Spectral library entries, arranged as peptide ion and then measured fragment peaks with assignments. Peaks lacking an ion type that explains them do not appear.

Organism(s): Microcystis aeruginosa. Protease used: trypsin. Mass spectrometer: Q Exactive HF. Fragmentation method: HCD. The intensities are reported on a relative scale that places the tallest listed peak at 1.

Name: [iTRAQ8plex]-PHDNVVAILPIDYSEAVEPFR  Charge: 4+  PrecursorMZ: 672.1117
1) 110.071=0.14 "immonium H"
2) 136.076=0.36 "immonium Y"
3) 175.119=0.17 "y(1)"
4) 183.149=0.23 "LP-CO internal"
5) 211.143=0.04 "LP internal"
6) 245.127=0.05 "PF internal"
7) 251.101=0.05 "YS internal"
8) 305.209=0.06 "intact tag"
9) 326.171=0.29 "PID internal"
10) 384.699=0.08 "b(4)++"
11) 402.214=0.04 "y(3)-NH3"
12) 419.238=0.33 "y(3)"
13) 434.233=0.33 "b(5)++"
14) 483.768=0.34 "b(6)++"
15) 519.286=1.00 "b(7)++"
16) 575.825=0.13 "b(8)++"
17) 647.347=0.15 "y(5)"
18) 718.379=0.15 "y(6)"
19) 934.457=0.06 "y(8)"
20) 1037.562=0.07 "b(7)"
21) 1263.724=0.05 "b(9)"
Conf.: near certain, 99%